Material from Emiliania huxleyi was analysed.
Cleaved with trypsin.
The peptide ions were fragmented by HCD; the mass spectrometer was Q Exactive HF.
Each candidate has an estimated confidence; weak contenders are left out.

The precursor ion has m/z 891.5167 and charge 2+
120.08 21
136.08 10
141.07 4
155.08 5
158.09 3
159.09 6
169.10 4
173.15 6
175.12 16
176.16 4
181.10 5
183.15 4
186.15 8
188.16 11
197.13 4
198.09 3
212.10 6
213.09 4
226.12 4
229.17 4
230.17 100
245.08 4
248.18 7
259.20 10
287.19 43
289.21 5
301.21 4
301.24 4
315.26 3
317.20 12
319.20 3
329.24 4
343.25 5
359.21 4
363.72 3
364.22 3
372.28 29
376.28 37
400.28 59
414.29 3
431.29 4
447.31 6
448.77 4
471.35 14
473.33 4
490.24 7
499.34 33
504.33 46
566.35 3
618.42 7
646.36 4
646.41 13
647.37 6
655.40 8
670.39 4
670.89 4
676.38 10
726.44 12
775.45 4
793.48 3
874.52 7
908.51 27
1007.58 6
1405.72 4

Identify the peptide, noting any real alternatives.
[+229.1629]-GLVFFDVVGDGAK[+229.1629]
ID confidence: 99%
Competing matches: none

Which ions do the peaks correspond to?
y1 +K[+229.1629] 376.28, y2 +A 447.31, y3 +G 504.33, y5 +GD 676.38, y6 +V 775.45, y7 +V 874.52, b1 +[+229.1629]-G 287.19, b2 +L 400.28, b3 +V 499.34, b4 +F 646.41, b5 +F 793.48, b6 +D 908.51, b7 +V 1007.58, a1 259.20, a2 372.28, a3 471.35, a4 618.42, immonium F 120.08, intact tag 230.17

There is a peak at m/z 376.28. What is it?
For m/z 376.28, the assignment is y1: the last residue (K), charge 1+.

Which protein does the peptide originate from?
Lysine--tRNA ligase (EHUX00137_LOCUS15446, A0A7S3WB54), residues 22 to 34 (not unique: other genes encoding it, 6).

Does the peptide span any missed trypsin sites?
Count: 0.

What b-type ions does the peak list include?
b1, b2, b3, b4, b5, b6 and b7.